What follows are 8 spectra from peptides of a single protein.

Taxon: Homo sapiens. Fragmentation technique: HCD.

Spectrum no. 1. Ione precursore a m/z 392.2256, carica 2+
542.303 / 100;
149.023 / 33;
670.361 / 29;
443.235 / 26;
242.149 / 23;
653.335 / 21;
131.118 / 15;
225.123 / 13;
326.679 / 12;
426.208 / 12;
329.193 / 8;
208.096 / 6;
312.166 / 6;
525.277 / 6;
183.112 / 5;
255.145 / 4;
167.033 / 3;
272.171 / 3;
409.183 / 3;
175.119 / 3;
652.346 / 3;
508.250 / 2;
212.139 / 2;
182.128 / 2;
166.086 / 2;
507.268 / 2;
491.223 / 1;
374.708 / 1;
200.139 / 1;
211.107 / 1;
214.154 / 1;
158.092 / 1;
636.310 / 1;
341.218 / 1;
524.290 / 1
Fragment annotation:
y1-NH3: 158.092
y1: 175.119
a2: 214.154
b2-NH3: 225.123
b2: 242.149
y2-NH3: 255.145
y2: 272.171
y3-NH3: 312.166
y3: 329.193
b3: 341.218
y4-NH3: 426.208
y4: 443.235
y5-NH3: 525.277
y5: 542.303
y6-NH3: 653.335
y6: 670.361
Hits:
1. IQVNGPR	confident, 99%

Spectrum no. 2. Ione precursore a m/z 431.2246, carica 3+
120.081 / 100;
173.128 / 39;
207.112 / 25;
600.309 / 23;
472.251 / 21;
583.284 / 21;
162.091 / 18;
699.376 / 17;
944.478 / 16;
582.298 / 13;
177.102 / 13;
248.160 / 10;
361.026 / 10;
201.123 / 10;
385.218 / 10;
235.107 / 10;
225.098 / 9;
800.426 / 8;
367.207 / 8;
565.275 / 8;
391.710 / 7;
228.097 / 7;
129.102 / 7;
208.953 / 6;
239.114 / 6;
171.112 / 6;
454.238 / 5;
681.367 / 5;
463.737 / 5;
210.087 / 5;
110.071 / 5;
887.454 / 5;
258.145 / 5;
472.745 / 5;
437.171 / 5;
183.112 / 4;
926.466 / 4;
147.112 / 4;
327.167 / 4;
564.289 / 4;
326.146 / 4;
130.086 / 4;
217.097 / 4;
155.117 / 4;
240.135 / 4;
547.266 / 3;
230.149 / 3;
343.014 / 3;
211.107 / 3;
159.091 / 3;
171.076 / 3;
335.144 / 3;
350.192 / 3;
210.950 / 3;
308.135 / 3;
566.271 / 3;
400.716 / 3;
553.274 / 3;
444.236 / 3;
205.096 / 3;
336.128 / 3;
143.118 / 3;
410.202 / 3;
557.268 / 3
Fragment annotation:
Imm-H: 110.071
Imm-F: 120.081
y1-H2O: 129.102
y1-NH3: 130.086
int LG-CO: 143.118
y1: 147.112
int LG: 171.112
int SL-CO: 173.128
int SL-H2O: 183.112
int SL: 201.123
a2: 207.112
b2-H2O: 217.097
int SH: 225.098
y2-H2O: 230.149
b2: 235.107
int HT: 239.114
int SLG-H2O: 240.135
y2: 248.160
int SLG: 258.145
int SHT-H2O: 308.135
int SHT: 326.146
y6(2+): 350.192
y3-H2O: 367.207
y3: 385.218
y7-H2O(2+): 391.710
y7(2+): 400.716
y8(2+): 444.236
y4-H2O: 454.238
y9-H2O(2+): 463.737
y4: 472.251
y9(2+): 472.745
y5-H2O: 582.298
y5-NH3: 583.284
y5: 600.309
y6-H2O: 681.367
y6: 699.376
y7: 800.426
y8: 887.454
y9-H2O: 926.466
y9: 944.478
Hits:
1. FSLGSTVQSHTK	confident, 99%

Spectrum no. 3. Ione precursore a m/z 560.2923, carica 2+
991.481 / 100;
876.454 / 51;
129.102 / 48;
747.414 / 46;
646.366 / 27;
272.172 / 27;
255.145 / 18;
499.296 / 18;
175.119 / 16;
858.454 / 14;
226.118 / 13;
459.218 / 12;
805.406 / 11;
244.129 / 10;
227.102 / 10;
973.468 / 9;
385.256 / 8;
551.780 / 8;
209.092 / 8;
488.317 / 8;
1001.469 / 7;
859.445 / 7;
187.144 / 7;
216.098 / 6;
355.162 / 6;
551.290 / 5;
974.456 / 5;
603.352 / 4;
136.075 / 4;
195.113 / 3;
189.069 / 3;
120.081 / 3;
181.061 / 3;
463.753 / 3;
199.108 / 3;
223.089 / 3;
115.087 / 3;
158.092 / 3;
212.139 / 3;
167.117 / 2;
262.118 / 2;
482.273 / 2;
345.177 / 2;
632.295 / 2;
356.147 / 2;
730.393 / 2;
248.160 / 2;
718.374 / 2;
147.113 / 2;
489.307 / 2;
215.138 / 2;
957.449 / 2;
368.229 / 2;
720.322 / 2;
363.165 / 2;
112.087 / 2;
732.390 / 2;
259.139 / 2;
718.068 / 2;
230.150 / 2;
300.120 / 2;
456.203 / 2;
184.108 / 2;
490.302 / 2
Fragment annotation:
Imm-R-NH3: 112.087
Imm-F: 120.081
y1-NH3: 158.092
y1: 175.119
b2-H2O: 226.118
b2-NH3: 227.102
b2: 244.129
y2-NH3: 255.145
int FN: 262.118
y2: 272.172
a3: 345.177
b3-H2O: 355.162
b3-NH3: 356.147
int TFN: 363.165
y3-NH3: 368.229
y3: 385.256
b4-H2O: 456.203
y4-NH3: 482.273
y4: 499.296
prec-H2O(2+): 551.290
prec-NH3(2+): 551.780
y5: 646.366
y6-NH3: 730.393
y6: 747.414
y7: 876.454
y8-H2O: 973.468
y8-NH3: 974.456
y8: 991.481
Hits:
1. KDETFNLPR	confident, 99%

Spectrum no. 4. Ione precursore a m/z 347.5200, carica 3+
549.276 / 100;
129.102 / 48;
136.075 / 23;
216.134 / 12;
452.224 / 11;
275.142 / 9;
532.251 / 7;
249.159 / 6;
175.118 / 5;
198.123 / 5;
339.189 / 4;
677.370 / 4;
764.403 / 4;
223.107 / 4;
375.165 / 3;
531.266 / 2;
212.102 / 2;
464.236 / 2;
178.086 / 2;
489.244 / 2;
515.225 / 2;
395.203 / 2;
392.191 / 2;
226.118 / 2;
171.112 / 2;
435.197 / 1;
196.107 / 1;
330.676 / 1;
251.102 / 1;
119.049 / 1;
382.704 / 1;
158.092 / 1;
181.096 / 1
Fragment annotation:
Imm-Y: 136.075
y1-NH3: 158.092
y1: 175.118
int SK-H2O: 198.123
int PGG: 212.102
int SK: 216.134
int YS-CO: 223.107
a2: 249.159
int YS: 251.102
y5(2+): 275.142
y6-NH3(2+): 330.676
y6(2+): 339.189
int PGGY: 375.165
y7(2+): 382.704
y3: 395.203
y4-NH3: 435.197
y4: 452.224
y8(2+): 464.236
y5-NH3: 532.251
y5: 549.276
y6: 677.370
y7: 764.403
Hits:
1. IYSKPGGYR	confident, 99%

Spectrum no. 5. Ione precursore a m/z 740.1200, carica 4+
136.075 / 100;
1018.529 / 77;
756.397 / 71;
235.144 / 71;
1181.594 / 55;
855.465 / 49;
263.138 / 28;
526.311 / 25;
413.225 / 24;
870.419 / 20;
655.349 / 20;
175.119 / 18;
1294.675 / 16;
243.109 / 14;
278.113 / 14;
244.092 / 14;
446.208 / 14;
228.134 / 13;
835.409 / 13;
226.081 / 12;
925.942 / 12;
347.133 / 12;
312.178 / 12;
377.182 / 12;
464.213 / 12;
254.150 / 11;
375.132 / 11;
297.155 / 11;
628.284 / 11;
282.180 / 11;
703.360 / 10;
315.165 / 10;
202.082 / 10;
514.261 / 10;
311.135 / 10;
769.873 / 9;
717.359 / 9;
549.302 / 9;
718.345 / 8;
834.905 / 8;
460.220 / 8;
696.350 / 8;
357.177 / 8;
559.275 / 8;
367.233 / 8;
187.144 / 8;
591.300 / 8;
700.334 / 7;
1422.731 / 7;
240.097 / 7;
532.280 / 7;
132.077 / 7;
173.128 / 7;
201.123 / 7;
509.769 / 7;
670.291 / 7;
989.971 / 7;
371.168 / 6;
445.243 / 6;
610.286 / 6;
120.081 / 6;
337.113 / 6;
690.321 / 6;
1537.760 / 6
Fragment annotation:
Imm-Y: 136.075
int SI-CO: 173.128
y1: 175.119
int SI: 201.123
int NS: 202.082
int IN: 228.134
a2: 235.144
int NQ: 243.109
int DQ: 244.092
b2: 263.138
int YN: 278.113
int NSI-H2O: 297.155
y2: 312.178
int NSI: 315.165
int DQL: 357.177
int NQQ: 371.168
int MDQ: 375.132
b3: 377.182
y3: 413.225
b4: 464.213
y8(2+): 509.769
y4: 526.311
y9(2+): 591.300
y5: 655.349
y11-NH3(2+): 703.360
b7-H2O: 717.359
b7-NH3: 718.345
y6: 756.397
y13(2+): 834.905
y13(2+) 13C: 835.409
y7: 855.465
y14(2+): 870.419
y15-NH3(2+): 925.942
y16-NH3(2+): 989.971
y8: 1018.529
y9: 1181.594
y10: 1294.675
y11: 1422.731
y12: 1537.760
Hits:
1. VYNSIGTINQQAMDQLYYVTELTHR	probable, 90%

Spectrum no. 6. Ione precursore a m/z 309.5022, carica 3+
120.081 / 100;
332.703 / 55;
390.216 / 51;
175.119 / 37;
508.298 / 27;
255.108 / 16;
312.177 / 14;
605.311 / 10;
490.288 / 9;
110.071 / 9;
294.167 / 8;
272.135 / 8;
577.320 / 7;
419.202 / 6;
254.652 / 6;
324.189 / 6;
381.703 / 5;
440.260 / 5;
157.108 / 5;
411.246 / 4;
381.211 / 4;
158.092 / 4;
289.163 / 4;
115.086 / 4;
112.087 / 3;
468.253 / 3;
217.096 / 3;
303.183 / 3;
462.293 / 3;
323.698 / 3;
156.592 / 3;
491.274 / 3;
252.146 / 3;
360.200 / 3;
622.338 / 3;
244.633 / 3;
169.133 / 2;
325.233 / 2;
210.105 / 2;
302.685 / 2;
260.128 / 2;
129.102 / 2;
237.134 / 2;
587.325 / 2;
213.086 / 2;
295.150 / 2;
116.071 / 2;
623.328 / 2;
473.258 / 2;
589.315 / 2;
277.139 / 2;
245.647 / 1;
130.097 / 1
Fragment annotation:
Imm-H: 110.071
Imm-R-NH3: 112.087
Imm-F: 120.081
y2(2+): 156.592
y1-H2O: 157.108
y1-NH3: 158.092
y1: 175.119
b3(2+): 210.105
int VH: 237.134
y4(2+): 254.652
int DR: 272.135
y2-H2O: 294.167
y2-NH3: 295.150
y2: 312.177
y5-NH3(2+): 324.189
y5(2+): 332.703
y6-H2O(2+): 381.211
y6-NH3(2+): 381.703
y6(2+): 390.216
y3: 411.246
b3: 419.202
int DRPV: 468.253
y4-H2O: 490.288
y4-NH3: 491.274
y4: 508.298
Hits:
1. FDRPVHR	confident, 99%

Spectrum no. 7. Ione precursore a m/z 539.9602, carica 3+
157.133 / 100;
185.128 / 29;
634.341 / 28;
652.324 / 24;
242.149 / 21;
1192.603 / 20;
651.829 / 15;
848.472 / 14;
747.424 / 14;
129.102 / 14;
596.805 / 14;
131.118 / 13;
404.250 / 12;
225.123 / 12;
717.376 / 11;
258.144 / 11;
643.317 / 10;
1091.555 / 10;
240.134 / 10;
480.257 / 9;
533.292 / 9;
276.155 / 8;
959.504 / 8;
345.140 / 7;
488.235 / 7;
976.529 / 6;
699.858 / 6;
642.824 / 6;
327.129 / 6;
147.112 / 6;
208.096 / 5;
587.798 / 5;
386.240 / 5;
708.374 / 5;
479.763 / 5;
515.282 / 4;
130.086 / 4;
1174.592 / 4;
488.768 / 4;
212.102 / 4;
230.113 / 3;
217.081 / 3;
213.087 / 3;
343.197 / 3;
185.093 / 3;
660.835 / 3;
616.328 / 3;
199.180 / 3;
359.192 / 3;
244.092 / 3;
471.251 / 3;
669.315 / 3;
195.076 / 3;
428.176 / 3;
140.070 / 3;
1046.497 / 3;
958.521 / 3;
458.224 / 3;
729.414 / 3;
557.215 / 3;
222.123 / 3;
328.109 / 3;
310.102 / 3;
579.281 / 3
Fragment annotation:
y1-H2O: 129.102
y1-NH3: 130.086
y1: 147.112
a2: 157.133
b2: 185.128
int QT-H2O: 212.102
int TD: 217.081
int QT: 230.113
int LQ: 242.149
int DQ: 244.092
y2-H2O: 258.144
y2: 276.155
int QTD-H2O: 327.129
int LQT: 343.197
int QTD: 345.140
int TEK: 359.192
y3-H2O: 386.240
y3: 404.250
int LQTD: 458.224
y8-H2O(2+): 479.763
y8-NH3(2+): 480.257
int TEKE: 488.235
y8(2+): 488.768
y4-H2O: 515.282
y4: 533.292
y10-H2O(2+): 587.798
y10(2+): 596.805
y5-H2O: 616.328
y5: 634.341
y11-H2O(2+): 651.829
y11-NH3(2+): 652.324
y11(2+): 660.835
y12-H2O(2+): 708.374
y12(2+): 717.376
y6-H2O: 729.414
y6: 747.424
y7: 848.472
y8-H2O: 958.521
y8-NH3: 959.504
y8: 976.529
y9: 1091.555
y10-H2O: 1174.592
y10: 1192.603
Hits:
1. AILQTDQTLTEKEK	confident, 99%

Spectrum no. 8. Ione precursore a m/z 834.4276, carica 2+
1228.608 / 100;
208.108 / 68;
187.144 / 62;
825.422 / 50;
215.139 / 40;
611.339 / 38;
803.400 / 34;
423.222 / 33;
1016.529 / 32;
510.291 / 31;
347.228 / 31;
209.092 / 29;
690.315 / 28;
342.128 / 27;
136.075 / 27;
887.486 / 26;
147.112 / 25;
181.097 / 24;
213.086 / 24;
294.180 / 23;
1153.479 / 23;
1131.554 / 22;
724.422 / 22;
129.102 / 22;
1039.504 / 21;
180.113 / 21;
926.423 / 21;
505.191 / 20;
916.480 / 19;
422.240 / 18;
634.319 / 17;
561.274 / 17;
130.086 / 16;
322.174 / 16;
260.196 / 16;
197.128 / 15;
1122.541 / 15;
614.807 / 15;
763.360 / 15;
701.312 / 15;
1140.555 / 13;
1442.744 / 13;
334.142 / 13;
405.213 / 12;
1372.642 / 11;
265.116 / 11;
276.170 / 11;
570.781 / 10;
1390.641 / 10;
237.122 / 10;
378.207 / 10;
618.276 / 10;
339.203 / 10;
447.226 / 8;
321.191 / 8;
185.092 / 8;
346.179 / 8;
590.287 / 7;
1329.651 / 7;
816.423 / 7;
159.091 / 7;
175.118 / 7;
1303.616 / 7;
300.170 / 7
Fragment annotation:
y1-H2O: 129.102
y1-NH3: 130.086
Imm-Y: 136.075
y1: 147.112
int PD-CO: 185.092
int LT-CO: 187.144
int LT-H2O: 197.128
b2-H2O: 208.108
b2-NH3: 209.092
int PD: 213.086
int LT: 215.139
int TY-CO: 237.122
y2: 260.196
int TY: 265.116
b3-H2O: 321.191
b3-NH3: 322.174
b3: 339.203
int PDE: 342.128
y3: 347.228
b4-H2O: 422.240
b4-NH3: 423.222
int PDEY: 505.191
y4: 510.291
y5: 611.339
y10(2+): 614.807
int PDEYL: 618.276
b6-H2O: 634.319
y6: 724.422
b7-H2O: 763.360
prec-H2O(2+): 825.422
y7: 887.486
b8-H2O: 926.423
y8: 1016.529
b9-H2O: 1039.504
y9: 1131.554
b10-H2O: 1140.555
y10: 1228.608
b11-H2O: 1303.616
y11: 1329.651
b12-H2O: 1390.641
y12: 1442.744
Hits:
1. QPLTPDEYLTYSLK	confident, 99%

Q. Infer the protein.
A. Guanylate-binding protein 1 (GBP1, P32455).

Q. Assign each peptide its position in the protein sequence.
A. FSLGSTVQSHTK (65-76), VYNSIGTINQQAMDQLYYVTELTHR (127-151), QPLTPDEYLTYSLK (194-207), KDETFNLPR (215-223), FDRPVHR (238-244), IQVNGPR (286-292), IYSKPGGYR (426-434), AILQTDQTLTEKEK (474-487).

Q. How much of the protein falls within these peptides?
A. That is 97 of 592 residues, so 16%.